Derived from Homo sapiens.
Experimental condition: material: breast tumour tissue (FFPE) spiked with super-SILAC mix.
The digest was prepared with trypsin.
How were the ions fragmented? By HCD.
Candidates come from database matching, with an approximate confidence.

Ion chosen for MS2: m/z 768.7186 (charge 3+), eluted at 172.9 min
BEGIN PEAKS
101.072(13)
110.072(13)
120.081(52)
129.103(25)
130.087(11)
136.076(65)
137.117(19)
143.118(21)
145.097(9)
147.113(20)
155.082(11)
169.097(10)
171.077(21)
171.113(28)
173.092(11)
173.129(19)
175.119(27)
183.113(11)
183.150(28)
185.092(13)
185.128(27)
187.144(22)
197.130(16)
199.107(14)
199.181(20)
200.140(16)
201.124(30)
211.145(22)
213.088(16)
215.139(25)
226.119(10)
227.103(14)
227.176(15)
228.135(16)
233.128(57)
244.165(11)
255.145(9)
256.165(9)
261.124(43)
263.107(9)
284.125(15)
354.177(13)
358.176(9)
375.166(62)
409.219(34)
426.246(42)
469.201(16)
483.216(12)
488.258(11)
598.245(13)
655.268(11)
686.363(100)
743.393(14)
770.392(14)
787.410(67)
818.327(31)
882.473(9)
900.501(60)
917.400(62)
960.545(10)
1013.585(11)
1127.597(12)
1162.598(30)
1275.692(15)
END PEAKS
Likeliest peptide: DPAGQEGYVPYNILTPYPGPR (confident, 99%)
Modifications: none
Chemical formula: C106H154N26O32
Calculated monoisotopic mass: 2303.1222 Da
Observed mass: 2303.134 Da
Residues the ladder does not order: D1-P2, G4-Q5, P10-N12, P16-Y17, P18-P20
Assignments: y1 at 175.119 | y4 at 426.246 | y6 at 686.363 | y7 at 787.410 | y8 at 900.501 | y9 at 1013.585 | b2 at 213.088 | b3 at 284.125 | b5 at 469.201 | b6 at 598.245 | b7 at 655.268 | b8 at 818.327 | b9 at 917.400 | y2-NH3 at 255.145 | y4-NH3 at 409.219 | y7-NH3 at 770.392 | y8-H2O at 882.473 | a2 at 185.092 | int(PG) at 155.082 | int(PA) at 169.097 | int(TP-CO) at 171.113 | int(LT-CO) at 187.144 | int(VP) at 197.130 | int(TP) at 199.107 | int(IL-CO) at 199.181 | int(NI-CO) at 200.140 | int(LT) at 215.139 | int(PAG) at 226.119 | int(IL) at 227.176 | int(NI) at 228.135 | int(PY-CO) at 233.128 | int(PY) at 261.124 | int(PAGQ) at 354.177 | int(PYP) at 358.176 | int(PYN) at 375.166 | int(PAGQE) at 483.216 | immonium Q at 101.072 | immonium Y at 136.076